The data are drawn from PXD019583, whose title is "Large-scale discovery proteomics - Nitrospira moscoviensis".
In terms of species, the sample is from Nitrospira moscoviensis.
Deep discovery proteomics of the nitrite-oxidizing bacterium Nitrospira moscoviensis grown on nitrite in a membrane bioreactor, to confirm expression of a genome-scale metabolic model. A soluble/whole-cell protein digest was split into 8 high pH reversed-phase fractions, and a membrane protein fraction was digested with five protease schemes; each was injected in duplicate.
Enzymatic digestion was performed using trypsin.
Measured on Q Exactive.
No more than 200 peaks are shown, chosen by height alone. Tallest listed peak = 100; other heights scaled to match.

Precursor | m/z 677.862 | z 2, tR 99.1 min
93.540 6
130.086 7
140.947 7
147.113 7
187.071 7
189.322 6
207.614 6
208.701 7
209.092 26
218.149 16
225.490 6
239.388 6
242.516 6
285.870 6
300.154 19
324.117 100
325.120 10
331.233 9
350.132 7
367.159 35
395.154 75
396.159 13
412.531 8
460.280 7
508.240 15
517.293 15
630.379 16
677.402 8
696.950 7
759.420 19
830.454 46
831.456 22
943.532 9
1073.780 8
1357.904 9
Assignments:
147.113,y1 +K
218.149,y2 +A
331.233,y3 +L
460.280,y4 +E
517.293,y5 +G
630.379,y6 +L
759.420,y7 +E
830.454,y8 +A
943.532,y9 +L
130.086,y1-NH3
209.092,b2-NH3
324.117,b3-NH3
395.154,b4-NH3
508.240,b5-NH3
187.071,int(DA)
300.154,int(DAL)
325.120,b3-NH3 13C
396.159,b4-NH3 13C
831.456,y8 13C
Leading candidate: QPDALAELGELAK
Est. probability: 0.99
Mods: none; Formula: C59H99N15O21; Theoretical neutral mass: 1353.7140 Da; Explained intensity: 76%; Cleavages seen: 9 of 12; Protein: Isocitrate dehydrogenase [NADP] (idh, A0A0K2G8E9); Location: 63-75